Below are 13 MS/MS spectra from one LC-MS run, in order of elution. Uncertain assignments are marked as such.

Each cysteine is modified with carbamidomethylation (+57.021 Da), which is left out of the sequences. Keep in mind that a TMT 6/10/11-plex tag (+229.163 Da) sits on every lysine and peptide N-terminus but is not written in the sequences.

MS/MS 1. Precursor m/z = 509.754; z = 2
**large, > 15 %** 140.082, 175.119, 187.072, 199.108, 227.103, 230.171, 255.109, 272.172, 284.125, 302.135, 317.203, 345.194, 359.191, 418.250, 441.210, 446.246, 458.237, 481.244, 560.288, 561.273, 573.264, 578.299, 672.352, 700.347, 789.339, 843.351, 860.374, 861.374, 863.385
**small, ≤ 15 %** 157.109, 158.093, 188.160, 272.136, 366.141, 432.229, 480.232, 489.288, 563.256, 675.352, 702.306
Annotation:
m/z 175.119: y1 +R
m/z 272.172: y2 +P
m/z 458.237: y4 +GE
m/z 702.306: y6 +N(+0.98)E
m/z 317.203: b1 +S
m/z 432.229: b2 +N(+0.98)
m/z 561.273: b3 +E
m/z 157.109: y1-H2O
m/z 158.093: y1-NH3
m/z 441.210: y4-NH3
m/z 284.125: GEP internal
m/z 230.171: cleaved tag
Assignment: SN(+0.98)EGEPR (toss-up, 40%) or SN(+0.98)GEEPR (long shot, 10%)
The order of two neighbouring residues is in doubt.

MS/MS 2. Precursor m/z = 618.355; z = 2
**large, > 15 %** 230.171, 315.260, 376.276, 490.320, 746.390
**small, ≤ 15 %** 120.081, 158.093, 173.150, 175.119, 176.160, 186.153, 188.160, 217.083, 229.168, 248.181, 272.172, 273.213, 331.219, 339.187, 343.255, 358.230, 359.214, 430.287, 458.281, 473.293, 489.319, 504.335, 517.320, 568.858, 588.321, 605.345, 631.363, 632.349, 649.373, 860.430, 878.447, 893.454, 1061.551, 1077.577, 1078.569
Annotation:
m/z 376.276: y1 +K
m/z 490.320: y2 +N
m/z 605.345: y3 +N(+0.98)
m/z 893.454: y6 +SSN
m/z 343.255: b1 +L
m/z 430.287: b2 +S
m/z 517.320: b3 +S
m/z 631.363: b4 +N
m/z 746.390: b5 +N(+0.98)
m/z 860.430: b6 +N
m/z 473.293: y2-NH3
m/z 588.321: y3-NH3
m/z 315.260: a1
m/z 489.319: a3
m/z 230.171: cleaved tag
Assignment: LSSNN(+0.98)NK (near certain, 99%)
Modifications: deamidation on N5 | Monoisotopic mass: 1234.6923 Da | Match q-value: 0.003 | Protein's organism: Mus musculus

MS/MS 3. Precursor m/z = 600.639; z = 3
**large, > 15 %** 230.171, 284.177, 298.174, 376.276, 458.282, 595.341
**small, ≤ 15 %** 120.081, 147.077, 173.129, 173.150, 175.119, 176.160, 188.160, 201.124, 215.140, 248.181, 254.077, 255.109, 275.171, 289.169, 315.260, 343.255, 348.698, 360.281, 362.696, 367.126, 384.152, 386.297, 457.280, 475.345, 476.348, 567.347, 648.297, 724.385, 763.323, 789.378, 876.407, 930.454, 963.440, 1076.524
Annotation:
m/z 147.077: y2 +AG
m/z 648.297: y6
m/z 763.323: y7 +D
m/z 876.407: y8 +L
m/z 963.440: y9 +S
m/z 1076.524: y10 +L
m/z 343.255: b1 +L
m/z 458.282: b2 +D
m/z 595.341: b3 +H
m/z 298.174: b3^2
m/z 724.385: b4 +E
m/z 362.696: b4^2
m/z 289.169: b3-H2O^2
m/z 315.260: a1
m/z 567.347: a3
m/z 173.129: LS-CO internal
m/z 201.124: LS internal
m/z 230.171: cleaved tag
Assignment: LDHELSLDRESEAG (near certain, 99%)
Modifications: only the fixed ones | Monoisotopic mass: 1798.8900 Da | Protein's organism: Mus musculus | Cleavage: one end was not made by the enzyme

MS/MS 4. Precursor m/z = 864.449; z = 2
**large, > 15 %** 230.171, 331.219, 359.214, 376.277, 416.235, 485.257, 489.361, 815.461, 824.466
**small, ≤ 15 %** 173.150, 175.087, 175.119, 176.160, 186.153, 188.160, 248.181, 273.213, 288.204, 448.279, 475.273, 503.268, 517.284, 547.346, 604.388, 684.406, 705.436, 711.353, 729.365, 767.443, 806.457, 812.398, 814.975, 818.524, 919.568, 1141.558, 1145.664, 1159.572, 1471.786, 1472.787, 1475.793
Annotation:
m/z 376.277: y1 +K
m/z 489.361: y2 +L
m/z 604.388: y3 +N(+0.98)
m/z 359.214: b1 +E
m/z 416.235: b2 +G
m/z 503.268: b3 +S
m/z 729.365: b5 +PE
m/z 485.257: b3-H2O
m/z 711.353: b5-H2O
m/z 812.398: b6-H2O
m/z 1141.558: b9-H3PO4
m/z 331.219: a1
m/z 475.273: a3
m/z 815.461: prec-H3PO4^2
m/z 230.171: cleaved tag
Assignment: EGSPETLT(+79.97)N(+0.98)LK (likely, 65%)

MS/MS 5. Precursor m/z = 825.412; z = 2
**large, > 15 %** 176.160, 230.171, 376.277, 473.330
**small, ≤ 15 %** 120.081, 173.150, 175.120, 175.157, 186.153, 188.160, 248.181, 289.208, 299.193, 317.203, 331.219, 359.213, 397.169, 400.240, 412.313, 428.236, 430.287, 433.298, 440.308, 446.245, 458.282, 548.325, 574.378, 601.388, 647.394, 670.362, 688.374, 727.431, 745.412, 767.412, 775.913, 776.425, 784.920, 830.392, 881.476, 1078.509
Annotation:
m/z 376.277: y1 +K
m/z 473.330: y2 +P
m/z 574.378: y3 +T
m/z 881.476: y5 +CF
m/z 397.169: b1 +S(+79.97)
m/z 428.236: b2-H3PO4
m/z 670.362: b4-H3PO4
m/z 830.392: b5-H3PO4
m/z 1078.509: b7-H3PO4
m/z 775.913: prec-H3PO4^2
m/z 120.081: Imm-F
m/z 230.171: cleaved tag
Assignment: S(+79.97)EIECFTPK picked at isotope +1 (near certain, 98%)
Modifications: phosphorylation on S1 | Monoisotopic mass: 1647.7985 Da | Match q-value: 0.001 | Protein's organism: Mus musculus

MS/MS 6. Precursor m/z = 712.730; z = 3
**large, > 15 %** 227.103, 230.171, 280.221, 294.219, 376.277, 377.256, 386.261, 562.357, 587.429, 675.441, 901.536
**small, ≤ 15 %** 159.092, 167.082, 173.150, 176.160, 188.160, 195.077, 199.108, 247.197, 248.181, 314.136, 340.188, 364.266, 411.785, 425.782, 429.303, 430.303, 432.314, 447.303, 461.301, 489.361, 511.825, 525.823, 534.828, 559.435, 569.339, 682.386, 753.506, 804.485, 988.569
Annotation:
m/z 376.277: y1 +K
m/z 562.357: y2 +W
m/z 675.441: y3 +L
m/z 804.485: y4 +E
m/z 901.536: y5 +P
m/z 988.569: y6 +S
m/z 587.429: b1 +K
m/z 294.219: b1^2
m/z 753.506: b3-H3PO4
m/z 377.256: b3-H3PO4^2
m/z 425.782: b4-H3PO4^2
m/z 461.301: b5-H3PO4^2
m/z 525.823: b6-H3PO4^2
m/z 569.339: b7-H3PO4^2
m/z 682.386: b9-H3PO4^2
m/z 559.435: a1
m/z 199.108: PE-CO internal
m/z 227.103: PE internal
m/z 314.136: ESP internal
m/z 340.188: PEL internal
m/z 159.092: Imm-W
m/z 230.171: cleaved tag
Assignment: KPS(+79.97)PAESPELWK (near certain, 99%)
Modifications: phosphorylation on S3 | Monoisotopic mass: 2135.1636 Da | Protein's organism: Mus musculus

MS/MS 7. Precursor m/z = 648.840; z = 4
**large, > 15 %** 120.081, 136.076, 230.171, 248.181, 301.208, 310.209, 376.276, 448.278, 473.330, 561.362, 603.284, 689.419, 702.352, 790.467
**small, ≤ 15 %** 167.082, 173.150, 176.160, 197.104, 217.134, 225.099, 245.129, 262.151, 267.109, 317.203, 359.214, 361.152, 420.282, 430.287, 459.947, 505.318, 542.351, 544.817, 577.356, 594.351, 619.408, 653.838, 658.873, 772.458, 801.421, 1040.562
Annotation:
m/z 376.276: y1 +K
m/z 619.408: y3 +SR
m/z 310.209: y3^2
m/z 301.208: b1 +A
m/z 448.278: b2 +F
m/z 561.362: b3 +L
m/z 689.419: b4 +Q
m/z 790.467: b5 +T
m/z 1040.562: b7 +YS
m/z 653.838: b9^2 +HE
m/z 544.817: y8-H3PO4^2
m/z 594.351: y9-H3PO4^2
m/z 658.873: y10-H3PO4^2
m/z 772.458: b5-H2O
m/z 420.282: a2
m/z 197.104: SH-CO internal
m/z 225.099: SH internal
m/z 267.109: HE internal
m/z 120.081: Imm-F
m/z 136.076: Imm-Y
m/z 230.171: cleaved tag
Assignment: AFLQTYSHEVS(+79.97)LTADSRK picked at isotope +1 (toss-up, 50%) or AFLQTYSHEVSLT(+79.97)ADSRK picked at isotope +1 (toss-up, 45%)
The fragments leave the site open.

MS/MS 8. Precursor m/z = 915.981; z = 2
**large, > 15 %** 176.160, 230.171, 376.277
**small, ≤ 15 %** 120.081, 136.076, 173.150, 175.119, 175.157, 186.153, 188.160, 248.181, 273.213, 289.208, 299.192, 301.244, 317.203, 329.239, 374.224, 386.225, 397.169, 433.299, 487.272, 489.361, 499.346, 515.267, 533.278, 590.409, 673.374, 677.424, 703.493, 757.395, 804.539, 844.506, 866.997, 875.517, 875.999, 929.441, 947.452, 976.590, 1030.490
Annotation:
m/z 376.277: y1 +K
m/z 489.361: y2 +L
m/z 590.409: y3 +T
m/z 703.493: y4 +I
m/z 804.539: y5 +T
m/z 976.590: y7 +GD
m/z 397.169: b1 +S(+79.97)
m/z 386.225: b2-H3PO4
m/z 515.267: b3-H3PO4
m/z 757.395: b5-H3PO4
m/z 929.441: b7-H3PO4
m/z 1030.490: b8-H3PO4
m/z 866.997: prec-H3PO4^2
m/z 230.171: cleaved tag
Assignment: S(+79.97)SELEGDTITLK (likely, 80%) or SS(+79.97)ELEGDTITLK (long shot, 20%)
The fragments leave the site open.
Protein's organism: Mus musculus

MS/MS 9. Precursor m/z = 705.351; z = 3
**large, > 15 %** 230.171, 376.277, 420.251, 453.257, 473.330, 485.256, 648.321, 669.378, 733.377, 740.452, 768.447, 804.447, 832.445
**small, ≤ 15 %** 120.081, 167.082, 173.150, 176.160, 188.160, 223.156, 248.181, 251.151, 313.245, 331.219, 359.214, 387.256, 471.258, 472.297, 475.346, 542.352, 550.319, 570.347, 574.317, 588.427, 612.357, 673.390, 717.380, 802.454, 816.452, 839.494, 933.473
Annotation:
m/z 376.277: y1 +K
m/z 473.330: y2 +P
m/z 359.214: b1 +E
m/z 472.297: b2 +L
m/z 733.377: b5 +M(+15.99)GG
m/z 832.445: b6 +V
m/z 485.256: b7^2 +H
m/z 542.352: y3-H3PO4
m/z 673.390: y4-H3PO4
m/z 933.473: y6-H3PO4
m/z 612.357: b4-CH4SO
m/z 669.378: b5-CH4SO
m/z 768.447: b6-CH4SO
m/z 331.219: a1
m/z 804.447: a6
m/z 230.171: cleaved tag
Assignment: ELM(+15.99)GGVHLEMMS(+79.97)PK picked at isotope +1 (near certain, 99%)
Modifications: oxidation on M3 and phosphorylation on S12 | Monoisotopic mass: 2112.0225 Da | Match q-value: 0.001 | Protein's organism: Mus musculus

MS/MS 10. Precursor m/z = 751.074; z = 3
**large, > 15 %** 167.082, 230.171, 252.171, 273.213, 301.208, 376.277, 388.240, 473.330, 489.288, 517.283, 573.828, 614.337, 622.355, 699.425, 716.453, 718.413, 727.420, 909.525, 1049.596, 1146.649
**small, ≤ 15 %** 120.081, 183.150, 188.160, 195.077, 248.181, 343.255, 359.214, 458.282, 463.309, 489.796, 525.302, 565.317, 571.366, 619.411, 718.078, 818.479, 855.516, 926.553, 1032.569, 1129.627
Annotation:
m/z 376.277: y1 +K
m/z 619.411: y3 +SR
m/z 1049.596: y7
m/z 525.302: y7^2
m/z 1146.649: y8 +P
m/z 573.828: y8^2
m/z 622.355: y9^2 +P
m/z 301.208: b1 +A
m/z 388.240: b2 +S
m/z 517.283: b3 +E
m/z 614.337: b4 +P
m/z 727.420: b5 +L
m/z 1032.569: y7-NH3
m/z 1129.627: y8-NH3
m/z 565.317: y8-NH3^2
m/z 818.479: y13-H3PO4^2
m/z 909.525: b7-H3PO4
m/z 273.213: a1
m/z 489.288: a3
m/z 699.425: a5
m/z 718.078: prec-H3PO4^3
m/z 120.081: Imm-F
m/z 230.171: cleaved tag
m/z 718.413: prec-H3PO4^3 isotope
Assignment: ASEPLLS(+79.97)PPPFGESRK picked at isotope +1 (near certain, 99%)
Modifications: phosphorylation on S7 | Monoisotopic mass: 2249.1863 Da | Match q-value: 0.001 | Protein's organism: Mus musculus

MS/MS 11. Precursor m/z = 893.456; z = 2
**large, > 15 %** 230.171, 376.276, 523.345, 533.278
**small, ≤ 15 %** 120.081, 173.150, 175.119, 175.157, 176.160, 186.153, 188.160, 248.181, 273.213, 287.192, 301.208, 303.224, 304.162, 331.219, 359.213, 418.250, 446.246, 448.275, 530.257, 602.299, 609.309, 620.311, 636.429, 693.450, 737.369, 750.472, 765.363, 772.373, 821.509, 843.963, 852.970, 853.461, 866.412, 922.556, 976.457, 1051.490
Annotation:
m/z 376.276: y1 +K
m/z 523.345: y2 +F
m/z 636.429: y3 +L
m/z 693.450: y4 +G
m/z 750.472: y5 +G
m/z 821.509: y6 +A
m/z 922.556: y7 +T
m/z 331.219: b1 +T
m/z 602.299: b4-H3PO4
m/z 765.363: b5-H3PO4
m/z 866.412: b6-H3PO4
m/z 1051.490: b9-H3PO4
m/z 303.224: a1
m/z 843.963: prec-H3PO4^2
m/z 120.081: Imm-F
m/z 230.171: cleaved tag
Assignment: TS(+79.97)N(+0.98)SYTAGGLFK picked at isotope +1 (very likely, 90%)
Modifications: phosphorylation on S2 and deamidation on N3 | Monoisotopic mass: 1783.8799 Da | Protein's organism: Mus musculus

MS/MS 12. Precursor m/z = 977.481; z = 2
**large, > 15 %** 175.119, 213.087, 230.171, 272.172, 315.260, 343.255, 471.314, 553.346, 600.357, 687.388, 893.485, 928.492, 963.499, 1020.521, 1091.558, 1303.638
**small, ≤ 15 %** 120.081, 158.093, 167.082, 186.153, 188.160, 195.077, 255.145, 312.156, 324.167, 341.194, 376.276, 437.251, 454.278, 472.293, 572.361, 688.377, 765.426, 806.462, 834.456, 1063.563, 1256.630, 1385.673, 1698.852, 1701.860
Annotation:
m/z 175.119: y1 +R
m/z 272.172: y2 +P
m/z 343.255: b1 +L
m/z 471.314: b2 +Q
m/z 600.357: b3 +E
m/z 687.388: b4 +S
m/z 834.456: b5 +F
m/z 158.093: y1-NH3
m/z 255.145: y2-NH3
m/z 341.194: y3-H3PO4
m/z 553.346: y5-H3PO4
m/z 765.426: y7-H3PO4
m/z 893.485: y9-H3PO4
m/z 315.260: a1
m/z 572.361: a3
m/z 806.462: a5
m/z 213.087: PD internal
m/z 312.156: PDV internal
m/z 120.081: Imm-F
m/z 230.171: cleaved tag
Assignment: LQESFQGAPDVIS(+79.97)PR picked at isotope +1 (toss-up, 60%)

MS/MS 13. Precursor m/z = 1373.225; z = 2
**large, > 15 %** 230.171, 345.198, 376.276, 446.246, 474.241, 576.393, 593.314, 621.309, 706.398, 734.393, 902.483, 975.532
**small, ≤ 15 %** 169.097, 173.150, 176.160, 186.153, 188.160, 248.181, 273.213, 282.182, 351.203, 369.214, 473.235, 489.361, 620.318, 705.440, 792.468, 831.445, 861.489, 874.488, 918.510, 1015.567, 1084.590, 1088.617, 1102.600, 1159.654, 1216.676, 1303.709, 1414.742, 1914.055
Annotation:
m/z 376.276: y1 +K
m/z 489.361: y2 +L
m/z 576.393: y3 +S
m/z 705.440: y4 +E
m/z 792.468: y5 +S
m/z 345.198: b1 +D
m/z 474.241: b2 +E
m/z 621.309: b3 +F
m/z 734.393: b4 +L
m/z 831.445: b5 +P
m/z 902.483: b6 +A
m/z 1015.567: b7 +L
m/z 1102.600: b8 +S
m/z 861.489: y6-H3PO4
m/z 918.510: y7-H3PO4
m/z 975.532: y8-H3PO4
m/z 1088.617: y9-H3PO4
m/z 1159.654: y10-H3PO4
m/z 1216.676: y11-H3PO4
m/z 1303.709: y12-H3PO4
m/z 1084.590: b8-H2O
m/z 446.246: a2
m/z 593.314: a3
m/z 706.398: a4
m/z 874.488: a6
m/z 169.097: PA internal
m/z 282.182: LPA internal
m/z 369.214: PALS internal
m/z 230.171: cleaved tag
Assignment: DEFLPALSLQSGALGGS(+79.97)SESLK picked at isotope +1 (very likely, 85%)
Modifications: phosphorylation on S17 | Monoisotopic mass: 2743.4087 Da | Protein's organism: Mus musculus

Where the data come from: organism=Mus musculus. The study asks which phosphorylation sites in mouse cortical neurons depend on the kinase SLK. Cultured neurons were transduced with control or shRNA against Slk lentivirus (5 replicates each), TMT10plex-labelled, combined, phospho-enriched and fractionated, so each run holds all conditions mixed. Neurons lysed in SDS buffer with phosphatase inhibitors, lyophilized, trypsin digested, TMT10plex labelled, pooled, phosphopeptide enriched, fractionated by hydrophilic ion chromatography, analysed by nano LC-MS/MS on a Q Exactive. Sample details: material: cultured cortical neurons; time: 14-15 days in vitro; medium: Basal Medium Eagle with B-27, FBS, glucose, L-glutamine; extract: phosphopeptide enrichment; mixed conditions: control vector (channels 126-128C) and Slk knockdown shRNA (channels 129N-131). Cleavage enzyme: trypsin. Instrument: Q Exactive, HCD.